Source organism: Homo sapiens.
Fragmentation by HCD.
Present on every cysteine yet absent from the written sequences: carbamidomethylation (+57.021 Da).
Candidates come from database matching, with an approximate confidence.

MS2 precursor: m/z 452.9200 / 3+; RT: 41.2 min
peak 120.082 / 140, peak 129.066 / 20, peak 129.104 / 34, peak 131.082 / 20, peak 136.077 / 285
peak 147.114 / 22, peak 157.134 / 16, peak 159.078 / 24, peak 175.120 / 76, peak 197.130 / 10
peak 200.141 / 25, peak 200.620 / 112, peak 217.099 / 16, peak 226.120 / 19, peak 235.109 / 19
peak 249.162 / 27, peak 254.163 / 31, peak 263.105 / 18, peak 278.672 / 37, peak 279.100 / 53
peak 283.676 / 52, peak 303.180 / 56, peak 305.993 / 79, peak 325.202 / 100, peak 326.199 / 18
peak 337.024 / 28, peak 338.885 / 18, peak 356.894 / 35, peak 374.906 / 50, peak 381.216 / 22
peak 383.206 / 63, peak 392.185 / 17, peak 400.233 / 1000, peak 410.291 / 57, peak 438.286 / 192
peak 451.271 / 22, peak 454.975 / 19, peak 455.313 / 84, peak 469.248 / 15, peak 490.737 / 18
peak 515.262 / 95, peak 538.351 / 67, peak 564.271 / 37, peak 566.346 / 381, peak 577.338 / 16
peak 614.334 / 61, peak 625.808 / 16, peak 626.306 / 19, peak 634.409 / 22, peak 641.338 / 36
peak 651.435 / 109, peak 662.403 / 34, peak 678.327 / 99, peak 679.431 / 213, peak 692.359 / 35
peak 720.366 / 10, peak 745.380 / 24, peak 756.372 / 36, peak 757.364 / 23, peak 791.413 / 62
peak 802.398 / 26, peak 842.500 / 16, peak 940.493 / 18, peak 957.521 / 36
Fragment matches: 129.066 [int. GA], 136.077 [immonium Y], 175.120 [y1], 200.620 [y4(2+)], 226.120 [int. PGA], 254.163 [b2], 279.100 [int. YD], 283.676 [b5(2+)], 303.180 [y3], 325.202 [b3], 383.206 [y4-NH3], 392.185 [int. LYD], 400.233 [y4], 410.291 [a4], 438.286 [b4], 515.262 [y5], 538.351 [a5], 566.346 [b5], 651.435 [a6], 662.403 [b6-NH3], 678.327 [y6], 679.431 [b6], 791.413 [y7], 842.500 [b7], 940.493 [b8-NH3], 957.521 [b8]
Top hit: RPALQLYDPGAR
Match confidence: 0.99
Modified residues: none | Calculated monoisotopic mass: 1355.7310 Da | Source protein: Regulator of nonsense transcripts 3A (UPF3A, Q9H1J1) | Protein positions: 436-447 | Taxon: Homo sapiens | Stretches of unproven order: R1-P2, G10-A11